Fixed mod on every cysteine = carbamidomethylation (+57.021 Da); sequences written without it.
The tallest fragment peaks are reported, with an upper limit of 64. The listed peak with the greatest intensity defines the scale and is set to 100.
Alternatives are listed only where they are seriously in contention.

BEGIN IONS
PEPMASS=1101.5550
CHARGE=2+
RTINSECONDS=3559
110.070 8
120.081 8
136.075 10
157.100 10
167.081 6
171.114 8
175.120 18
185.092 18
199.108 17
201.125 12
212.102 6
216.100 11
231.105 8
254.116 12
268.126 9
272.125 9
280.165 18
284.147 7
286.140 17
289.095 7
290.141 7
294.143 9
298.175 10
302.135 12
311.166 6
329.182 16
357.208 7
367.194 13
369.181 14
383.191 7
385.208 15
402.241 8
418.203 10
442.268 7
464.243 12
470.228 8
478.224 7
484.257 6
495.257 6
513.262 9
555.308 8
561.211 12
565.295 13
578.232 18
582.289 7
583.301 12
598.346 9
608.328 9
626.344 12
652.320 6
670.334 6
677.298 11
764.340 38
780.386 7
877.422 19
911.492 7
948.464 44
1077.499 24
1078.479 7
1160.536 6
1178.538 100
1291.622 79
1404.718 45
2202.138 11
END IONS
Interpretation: TPSPSLSQLITEALSVCQDR (prob. 99%)
Modified residues: only the fixed ones
Formula: C92H156N26O34S
Calculated mass: 2201.0998 Da
Explained intensity: 75%
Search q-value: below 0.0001
Protein: H15 domain-containing protein (G1TQ05)
Protein positions: 39-58
Protein's organism: Oryctolagus cuniculus
Neutral mass: 2201.095 Da
Marked peaks: 1178.538 = y(10) | 1291.622 = y(11) | 1404.718 = y(12) | 948.464 = y(8) | 764.340 = y(6) | 1077.499 = y(9) | 877.422 = y(7) | 578.232 = y(4) | 280.165 = internal PSL-H2O | 175.120 = y(1) | 185.092 = internal PS | 286.140 = b(3) | 199.108 = b(2) | 329.182 = internal LSQ | 385.208 = internal SPSL | 565.295 = b(6)-H2O | 302.135 = internal TEA | 583.301 = b(6) | 201.125 = internal SL | 561.211 = y(4)-NH3 | 677.298 = y(5) | 216.100 = internal SQ | 298.175 = internal PSL | 418.203 = y(3) | 272.125 = internal SPS | 268.126 = b(3)-H2O | 470.228 = b(5) | 171.114 = a(2) | 911.492 = b(9) | 442.268 = internal LSQL | 289.095 = internal CQ | 780.386 = b(8)-H2O | 290.141 = y(2) | 383.191 = b(4) | 167.081 = internal PS-H2O | 1160.536 = y(10)-H2O | 670.334 = b(7) | 652.320 = b(7)-H2O

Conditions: In terms of species, the sample is from Oryctolagus cuniculus cuniculus. The study asks whether 18 generations of selection for daily growth in a paternal rabbit line changed seminal traits, seminal plasma and sperm proteome, and fertility, comparing two groups re-derived from vitrified embryos. This dataset is the spectral library for spermatozoon membrane proteins, built from a pool of all membrane samples. Conditions of this sample: strain: paternal line R; material: spermatozoa. Proteins were digested with trypsin. The spectra were recorded on TripleTOF 5600.